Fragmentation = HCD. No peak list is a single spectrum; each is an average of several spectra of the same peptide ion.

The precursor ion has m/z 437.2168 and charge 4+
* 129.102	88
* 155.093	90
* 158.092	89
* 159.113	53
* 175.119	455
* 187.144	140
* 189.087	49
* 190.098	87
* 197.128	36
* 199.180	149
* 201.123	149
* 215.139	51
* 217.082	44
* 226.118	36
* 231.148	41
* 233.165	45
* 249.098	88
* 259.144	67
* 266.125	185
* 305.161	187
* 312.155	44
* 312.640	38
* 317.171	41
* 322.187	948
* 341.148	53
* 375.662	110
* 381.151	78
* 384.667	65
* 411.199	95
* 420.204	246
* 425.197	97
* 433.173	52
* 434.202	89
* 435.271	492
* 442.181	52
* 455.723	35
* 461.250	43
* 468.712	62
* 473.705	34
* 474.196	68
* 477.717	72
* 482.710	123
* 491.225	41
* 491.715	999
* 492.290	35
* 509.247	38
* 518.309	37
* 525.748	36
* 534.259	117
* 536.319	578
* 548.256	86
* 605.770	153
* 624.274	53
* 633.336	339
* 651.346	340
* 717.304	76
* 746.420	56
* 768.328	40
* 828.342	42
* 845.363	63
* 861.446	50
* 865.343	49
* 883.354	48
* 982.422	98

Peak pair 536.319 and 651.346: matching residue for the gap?
The match is aspartate (D): gap 115.027, residue mass 115.027.

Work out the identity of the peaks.
b_9++: 491.715
y_2: 322.187
y_4: 536.319
y_3: 435.271
y_1: 175.119
y_5: 651.346
y_5-H2O: 633.336
y_2-NH3: 305.161
b_2: 266.125
b_11++: 605.770
TL-CO internal: 187.144
b_9-H2O++: 482.710
b_7-H2O++: 375.662
b_9: 982.422
b_8-H2O++: 425.197
b_8++: 434.202
y_1-NH3: 158.092
b_2-NH3: 249.098
b_10++: 548.256
b_3: 381.151
b_7++: 384.667
y_6-H2O: 746.420
b_6++: 341.148
b_5: 624.274
TL internal: 215.139
y_7-H2O: 861.446
DT-CO internal: 189.087
DT internal: 217.082
y_5-H2O++: 317.171
b_7: 768.328
b_4: 509.247
b_5++: 312.640
y_4-H2O: 518.309
TL-H2O internal: 197.128

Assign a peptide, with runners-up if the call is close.
HQN[Deamidated]KDGSVDIDTLFR (very high)

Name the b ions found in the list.
b2, b3, b4, b5, b6, b7, b8, b9, b10 and b11.

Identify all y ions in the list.
y1, y2, y3, y4 and y5.

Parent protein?
5-methyltetrahydropteroyltriglutamate--homocysteine methyltransferase (metE, P25665), residues 84 to 98.

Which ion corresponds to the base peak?
Identity of m/z 491.715: b_9++ - the first 9 residues (HQNKDGSVD), charge 2+.